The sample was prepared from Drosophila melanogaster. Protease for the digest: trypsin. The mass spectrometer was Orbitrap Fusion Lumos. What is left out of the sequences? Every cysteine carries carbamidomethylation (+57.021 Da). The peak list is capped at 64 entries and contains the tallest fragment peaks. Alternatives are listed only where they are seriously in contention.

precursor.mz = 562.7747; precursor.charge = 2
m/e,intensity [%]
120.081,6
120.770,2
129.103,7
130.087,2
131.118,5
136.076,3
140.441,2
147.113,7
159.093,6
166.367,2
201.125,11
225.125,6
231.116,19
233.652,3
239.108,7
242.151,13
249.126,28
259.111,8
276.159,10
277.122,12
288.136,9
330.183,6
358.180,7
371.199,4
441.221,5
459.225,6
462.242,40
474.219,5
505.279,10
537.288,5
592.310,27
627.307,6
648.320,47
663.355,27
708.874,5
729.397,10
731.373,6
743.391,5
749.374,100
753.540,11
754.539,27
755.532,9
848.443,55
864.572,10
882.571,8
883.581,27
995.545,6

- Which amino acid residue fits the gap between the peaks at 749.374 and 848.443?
  The match is valine (V): gap 99.069, residue mass 99.068.

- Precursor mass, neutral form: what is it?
  The neutral mass is 1123.535 Da, from (m/z − 1.00728) × 2.

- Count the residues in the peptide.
  A total of 8 residues.

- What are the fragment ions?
  147.113 y1; 276.159 y2; 462.242 y3; 648.320 y4; 749.374 y5; 848.443 y6; 277.122 b2; 129.103 y1-18; 130.087 y1-17; 259.111 b2-18; 358.180 b3-18; 459.225 b4-18; 249.126 a2; 201.125 internal VT; 288.136 internal TW; 474.219 internal TWW; 120.081 Imm-F; 159.093 Imm-W

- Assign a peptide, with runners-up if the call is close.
  EFVTWWEK (99%)

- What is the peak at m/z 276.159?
  That peak, m/z 276.159, is y2: the last 2 residues (EK), charge 1+.

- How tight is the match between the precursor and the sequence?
  Compared with the calculated m/z (562.7742), the error amounts to +0.9 ppm.

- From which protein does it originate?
  NADH dehydrogenase [ubiquinone] 1 beta subcomplex subunit 9 (ND-B22, Q9VJZ4), residues 124 to 131.

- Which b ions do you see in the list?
  b2.